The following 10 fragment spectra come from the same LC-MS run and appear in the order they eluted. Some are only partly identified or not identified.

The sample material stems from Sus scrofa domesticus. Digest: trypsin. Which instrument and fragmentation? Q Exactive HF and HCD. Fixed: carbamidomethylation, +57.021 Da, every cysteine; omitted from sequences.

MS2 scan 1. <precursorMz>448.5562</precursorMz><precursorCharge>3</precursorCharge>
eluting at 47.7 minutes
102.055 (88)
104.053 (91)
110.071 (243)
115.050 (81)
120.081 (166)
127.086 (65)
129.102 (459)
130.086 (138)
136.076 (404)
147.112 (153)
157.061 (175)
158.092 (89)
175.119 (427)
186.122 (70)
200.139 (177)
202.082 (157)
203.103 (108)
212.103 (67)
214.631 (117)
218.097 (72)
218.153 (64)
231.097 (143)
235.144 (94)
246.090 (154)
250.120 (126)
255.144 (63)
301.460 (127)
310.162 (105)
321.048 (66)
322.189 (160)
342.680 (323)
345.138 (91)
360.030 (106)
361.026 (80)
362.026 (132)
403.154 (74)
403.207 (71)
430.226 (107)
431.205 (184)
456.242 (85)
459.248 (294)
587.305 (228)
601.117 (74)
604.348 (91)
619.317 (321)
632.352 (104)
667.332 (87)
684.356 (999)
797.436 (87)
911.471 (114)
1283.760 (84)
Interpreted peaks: 175.119 -> y1, 322.189 -> y2, 459.248 -> y3, 587.305 -> y4, 684.356 -> y5, 342.680 -> y5^2+, 797.436 -> y6, 911.471 -> y7, 456.242 -> y7^2+, 202.082 -> b2, 158.092 -> y1-NH3, 667.332 -> y5-NH3, 619.317 -> y10-H2O^2+, 203.103 -> internal TE-CO, 231.097 -> internal TE, 345.138 -> internal NTE, 102.055 -> E immonium, 110.071 -> H immonium, 120.081 -> F immonium
ID: SNTENLPQHFR selected as M+1 (99%)
From protein: LIM domain and actin-binding protein 1 (LIMA1, B0KYV5)

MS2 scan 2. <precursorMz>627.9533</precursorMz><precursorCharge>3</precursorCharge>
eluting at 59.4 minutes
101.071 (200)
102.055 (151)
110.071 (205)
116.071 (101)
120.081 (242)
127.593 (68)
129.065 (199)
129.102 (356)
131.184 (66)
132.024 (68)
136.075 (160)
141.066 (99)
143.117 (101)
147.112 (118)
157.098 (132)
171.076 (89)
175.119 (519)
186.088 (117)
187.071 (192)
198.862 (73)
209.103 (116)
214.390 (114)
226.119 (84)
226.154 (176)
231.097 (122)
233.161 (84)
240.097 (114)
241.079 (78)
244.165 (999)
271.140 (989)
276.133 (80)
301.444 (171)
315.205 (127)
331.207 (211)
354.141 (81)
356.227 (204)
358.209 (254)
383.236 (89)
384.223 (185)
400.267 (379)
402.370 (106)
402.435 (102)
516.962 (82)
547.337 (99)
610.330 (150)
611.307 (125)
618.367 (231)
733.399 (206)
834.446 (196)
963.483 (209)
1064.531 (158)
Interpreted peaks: 175.119 -> y1, 400.267 -> y3, 547.337 -> y4, 618.367 -> y5, 733.399 -> y6, 834.446 -> y7, 963.483 -> y8, 1064.531 -> y9, 129.065 -> b2, 186.088 -> b3, 383.236 -> y3-NH3, 101.071 -> a2, 102.055 -> E immonium, 120.081 -> F immonium
ID: GAGEEQNMTETDAFPKR selected as M+1 (98%)
From protein: Caspase-6 (CASP6, A0A0B8S0B0)

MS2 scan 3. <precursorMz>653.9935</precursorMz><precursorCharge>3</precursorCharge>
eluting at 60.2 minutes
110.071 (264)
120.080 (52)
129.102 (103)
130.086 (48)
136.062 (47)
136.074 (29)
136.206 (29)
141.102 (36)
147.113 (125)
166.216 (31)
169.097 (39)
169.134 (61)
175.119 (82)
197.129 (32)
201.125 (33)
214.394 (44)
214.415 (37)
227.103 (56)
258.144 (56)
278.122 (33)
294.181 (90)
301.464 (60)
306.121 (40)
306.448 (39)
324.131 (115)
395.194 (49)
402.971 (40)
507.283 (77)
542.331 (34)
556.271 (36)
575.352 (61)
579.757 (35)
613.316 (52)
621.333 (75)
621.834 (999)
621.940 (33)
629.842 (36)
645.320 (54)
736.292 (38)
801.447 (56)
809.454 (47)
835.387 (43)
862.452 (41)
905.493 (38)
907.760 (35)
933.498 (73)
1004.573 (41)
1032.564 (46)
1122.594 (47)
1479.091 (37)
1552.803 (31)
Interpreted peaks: 147.113 -> y1, 294.181 -> y2, 575.352 -> y5, 801.447 -> y7, 1122.594 -> y10, 324.131 -> b3, 579.757 -> b11^2+, 129.102 -> y1-H2O, 130.086 -> y1-NH3, 306.121 -> b3-H2O, 395.194 -> internal PEPA, 110.071 -> H immonium, 120.080 -> F immonium
ID: EGHPVTSEPSHPEPAIFK selected as M+1 (90%)

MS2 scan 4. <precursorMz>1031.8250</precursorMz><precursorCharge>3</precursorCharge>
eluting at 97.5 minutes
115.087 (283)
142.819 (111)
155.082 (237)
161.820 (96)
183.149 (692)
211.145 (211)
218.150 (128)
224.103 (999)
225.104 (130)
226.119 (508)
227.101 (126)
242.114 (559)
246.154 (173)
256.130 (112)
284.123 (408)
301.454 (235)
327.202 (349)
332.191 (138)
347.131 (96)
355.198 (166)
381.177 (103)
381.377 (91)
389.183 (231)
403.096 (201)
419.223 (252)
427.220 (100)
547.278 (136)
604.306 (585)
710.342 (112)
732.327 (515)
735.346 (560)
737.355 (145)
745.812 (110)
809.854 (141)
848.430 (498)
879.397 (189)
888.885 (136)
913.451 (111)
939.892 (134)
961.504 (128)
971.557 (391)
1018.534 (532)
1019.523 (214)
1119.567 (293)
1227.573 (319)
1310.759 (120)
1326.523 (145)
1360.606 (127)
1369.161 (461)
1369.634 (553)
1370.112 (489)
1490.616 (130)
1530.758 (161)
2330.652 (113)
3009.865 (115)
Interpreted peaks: 218.150 -> y2, 332.191 -> y4, 419.223 -> y5, 547.278 -> y7, 604.306 -> y8, 735.346 -> y9, 848.430 -> y10, 961.504 -> y11, 1018.534 -> y12, 1119.567 -> y13, 1530.758 -> y17, 1227.573 -> y26^2+, 1369.161 -> y29^2+, 242.114 -> b3, 355.198 -> b4, 1360.606 -> y29-NH3^2+, 224.103 -> b3-H2O, 327.202 -> a4, 155.082 -> internal PG, 183.149 -> internal PL-CO, 211.145 -> internal PL, 227.101 -> internal EP, 284.123 -> internal PGE, 381.177 -> internal PGEP, 427.220 -> internal PELS, 225.104 -> b3-H2O isotope
ID: GSPLPGEPELSHSGSEGPEQTGLLMGGASGGAK selected as M+2 (90%)

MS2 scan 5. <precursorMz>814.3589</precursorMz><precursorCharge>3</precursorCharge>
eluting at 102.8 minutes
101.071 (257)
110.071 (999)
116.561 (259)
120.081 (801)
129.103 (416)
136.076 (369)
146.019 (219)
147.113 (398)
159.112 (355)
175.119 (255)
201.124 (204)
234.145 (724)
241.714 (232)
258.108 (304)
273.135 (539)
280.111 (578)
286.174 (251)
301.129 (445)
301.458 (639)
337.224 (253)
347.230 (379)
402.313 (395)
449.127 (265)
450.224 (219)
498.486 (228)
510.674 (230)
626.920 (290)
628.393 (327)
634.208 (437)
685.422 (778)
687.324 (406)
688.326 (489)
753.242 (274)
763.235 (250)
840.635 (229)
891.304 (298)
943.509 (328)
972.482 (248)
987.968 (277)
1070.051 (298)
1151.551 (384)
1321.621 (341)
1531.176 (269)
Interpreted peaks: 147.113 -> y1, 234.145 -> y2, 347.230 -> y3, 628.393 -> y6, 685.422 -> y7, 943.509 -> y9, 1321.621 -> y12, 449.127 -> b3, 634.208 -> b5, 891.304 -> b7, 129.103 -> y1-H2O, 987.968 -> y18-NH3^2+, 101.071 -> Q immonium, 120.081 -> F immonium
ID: CCQGQEQEVCFAEEGPALISK selected as M+1 (99%)
From protein: Alpha-fetoprotein (AFP, Q8MJ76)

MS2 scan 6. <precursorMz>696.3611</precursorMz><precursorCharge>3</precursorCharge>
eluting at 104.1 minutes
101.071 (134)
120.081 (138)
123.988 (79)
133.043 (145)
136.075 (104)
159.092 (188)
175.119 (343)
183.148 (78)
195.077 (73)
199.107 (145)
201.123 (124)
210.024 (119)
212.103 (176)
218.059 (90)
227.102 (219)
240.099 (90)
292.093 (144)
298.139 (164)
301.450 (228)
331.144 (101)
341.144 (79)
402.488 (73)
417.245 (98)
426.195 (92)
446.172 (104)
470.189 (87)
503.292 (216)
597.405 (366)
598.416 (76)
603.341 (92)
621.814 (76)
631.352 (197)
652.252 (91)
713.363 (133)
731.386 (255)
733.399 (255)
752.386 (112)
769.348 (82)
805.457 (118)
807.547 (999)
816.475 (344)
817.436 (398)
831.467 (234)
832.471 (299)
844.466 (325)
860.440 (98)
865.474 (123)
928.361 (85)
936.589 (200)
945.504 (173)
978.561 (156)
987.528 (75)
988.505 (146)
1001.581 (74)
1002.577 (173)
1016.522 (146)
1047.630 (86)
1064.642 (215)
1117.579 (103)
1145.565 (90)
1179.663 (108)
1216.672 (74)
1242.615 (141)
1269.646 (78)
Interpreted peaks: 175.119 -> y1, 503.292 -> y5, 631.352 -> y6, 817.436 -> y7, 945.504 -> y8, 1016.522 -> y9, 1145.565 -> y10, 1242.615 -> y11, 621.814 -> y11^2+, 731.386 -> b6, 844.466 -> b7, 1269.646 -> b11, 713.363 -> b6-H2O, 816.475 -> a7, 298.139 -> internal PEA, 426.195 -> internal PEAQ, 101.071 -> Q immonium, 159.092 -> W immonium
ID: RWLSTSIPEAQWQGSLAR selected as M+1 (90%)

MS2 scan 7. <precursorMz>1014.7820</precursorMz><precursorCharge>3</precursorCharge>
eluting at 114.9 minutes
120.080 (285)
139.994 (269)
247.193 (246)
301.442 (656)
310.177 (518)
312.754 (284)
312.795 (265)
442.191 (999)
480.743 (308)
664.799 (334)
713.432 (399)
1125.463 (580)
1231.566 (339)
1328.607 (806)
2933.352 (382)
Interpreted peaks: 310.177 -> y2, 1231.566 -> y12, 1328.607 -> y13, 664.799 -> y13^2+, 1125.463 -> b9, 442.191 -> internal PSAAD, 120.080 -> F immonium
ID: WDHSQAWDVPSAADFPSGSSCSSVAVYK selected as M+1 (60%)

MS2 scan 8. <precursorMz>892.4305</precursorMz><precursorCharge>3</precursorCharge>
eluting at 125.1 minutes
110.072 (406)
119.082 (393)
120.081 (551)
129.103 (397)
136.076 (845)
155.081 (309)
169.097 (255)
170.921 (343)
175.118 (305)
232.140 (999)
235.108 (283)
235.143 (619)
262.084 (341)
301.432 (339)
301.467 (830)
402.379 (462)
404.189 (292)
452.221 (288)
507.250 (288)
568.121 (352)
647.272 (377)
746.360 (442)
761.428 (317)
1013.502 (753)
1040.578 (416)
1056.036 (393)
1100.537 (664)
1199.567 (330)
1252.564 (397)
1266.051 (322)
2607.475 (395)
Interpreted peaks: 175.118 -> y1, 232.140 -> y2, 404.189 -> y4, 647.272 -> y6, 1013.502 -> y10, 507.250 -> y10^2+, 1100.537 -> y11, 235.108 -> a2, 120.081 -> F immonium, 136.076 -> Y immonium
ID: DFAGPAGEVSAYGPGVVSPAVVQDGDGR selected as M+1 (60%)

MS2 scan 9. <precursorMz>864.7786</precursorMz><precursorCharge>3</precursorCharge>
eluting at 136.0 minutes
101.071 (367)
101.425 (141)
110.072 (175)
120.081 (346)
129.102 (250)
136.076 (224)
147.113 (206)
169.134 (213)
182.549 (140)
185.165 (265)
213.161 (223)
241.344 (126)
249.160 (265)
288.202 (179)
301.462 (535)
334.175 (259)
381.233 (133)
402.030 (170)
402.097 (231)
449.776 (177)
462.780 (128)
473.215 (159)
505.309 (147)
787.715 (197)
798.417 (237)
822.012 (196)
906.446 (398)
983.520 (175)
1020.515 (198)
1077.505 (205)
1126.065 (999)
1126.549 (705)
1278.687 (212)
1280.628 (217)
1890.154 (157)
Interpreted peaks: 1020.515 -> y8, 798.417 -> y13^2+, 906.446 -> y15^2+, 1077.505 -> y18^2+, 1126.065 -> y19^2+, 213.161 -> b2, 1126.549 -> b10-NH3, 185.165 -> a2, 101.071 -> Q immonium, 120.081 -> F immonium
ID: VLQPDNLSEFESIVTERPQFSR selected as M+1 (85%)

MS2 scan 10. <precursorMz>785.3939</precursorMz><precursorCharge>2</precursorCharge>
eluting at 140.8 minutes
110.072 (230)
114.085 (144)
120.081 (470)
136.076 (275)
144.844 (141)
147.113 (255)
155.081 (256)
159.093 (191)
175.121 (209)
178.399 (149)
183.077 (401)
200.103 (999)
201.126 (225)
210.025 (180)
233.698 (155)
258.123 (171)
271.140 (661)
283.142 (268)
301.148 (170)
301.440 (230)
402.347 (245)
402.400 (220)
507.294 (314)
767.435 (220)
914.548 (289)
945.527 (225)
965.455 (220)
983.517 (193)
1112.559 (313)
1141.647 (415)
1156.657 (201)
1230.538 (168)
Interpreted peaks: 147.113 -> y1, 507.294 -> y4, 767.435 -> y6, 983.517 -> y8, 1112.559 -> y9, 200.103 -> b2, 271.140 -> b3, 183.077 -> b2-NH3, 258.123 -> internal AW, 120.081 -> F immonium, 159.093 -> W immonium
ID: AQAWESEFINFVK selected as M+1 (99%)